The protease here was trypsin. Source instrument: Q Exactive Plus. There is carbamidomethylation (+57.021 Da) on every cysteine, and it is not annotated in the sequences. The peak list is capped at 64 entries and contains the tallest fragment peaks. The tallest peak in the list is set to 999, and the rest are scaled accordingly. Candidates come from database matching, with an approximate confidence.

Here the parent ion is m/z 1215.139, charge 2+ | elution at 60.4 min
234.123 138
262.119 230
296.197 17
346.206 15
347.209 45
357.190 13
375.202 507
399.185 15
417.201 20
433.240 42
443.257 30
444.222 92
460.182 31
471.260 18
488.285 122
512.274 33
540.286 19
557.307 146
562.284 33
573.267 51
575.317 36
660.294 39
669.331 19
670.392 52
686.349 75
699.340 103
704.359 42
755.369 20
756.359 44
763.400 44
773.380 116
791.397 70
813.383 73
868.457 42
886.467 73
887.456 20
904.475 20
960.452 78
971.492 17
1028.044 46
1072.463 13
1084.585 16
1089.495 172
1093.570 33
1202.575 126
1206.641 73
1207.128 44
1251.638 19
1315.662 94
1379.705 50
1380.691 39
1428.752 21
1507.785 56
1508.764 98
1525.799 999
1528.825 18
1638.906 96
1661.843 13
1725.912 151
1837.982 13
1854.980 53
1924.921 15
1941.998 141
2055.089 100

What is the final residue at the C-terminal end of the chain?
Residue: lysine (K).

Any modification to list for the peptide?
No, none.

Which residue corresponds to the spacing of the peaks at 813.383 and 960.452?
The difference is 147.069, which corresponds to phenylalanine (F), residue mass 147.068.

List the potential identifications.
NFILSESLPLLIEFNHESAQK (99%)

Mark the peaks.
346.206 [y3]; 433.240 [y4]; 562.284 [y5]; 699.340 [y6]; 813.383 [y7]; 960.452 [y8]; 1089.495 [y9]; 1202.575 [y10]; 1315.662 [y11]; 1428.752 [y12]; 1525.799 [y13]; 763.400 [y13²⁺]; 1725.912 [y15]; 1854.980 [y16]; 1941.998 [y17]; 971.492 [y17²⁺]; 2055.089 [y18]; 1028.044 [y18²⁺]; 1084.585 [y19²⁺]; 262.119 [b2]; 375.202 [b3]; 488.285 [b4]; 575.317 [b5]; 704.359 [b6]; 791.397 [b7]; 904.475 [b8]; 1072.463 [y9-NH3]; 1507.785 [y13-H2O]; 1508.764 [y13-NH3]; 357.190 [b3-H2O]; 471.260 [b4-NH3]; 557.307 [b5-H2O]; 686.349 [b6-H2O]; 773.380 [b7-H2O]; 886.467 [b8-H2O]; 887.456 [b8-NH3]; 234.123 [a2]; 347.209 [a3]

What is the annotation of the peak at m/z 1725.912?
Assignment for m/z 1725.912: y15, i.e. the last 15 residues (SLPLLIEFNHESAQK), charge 1+.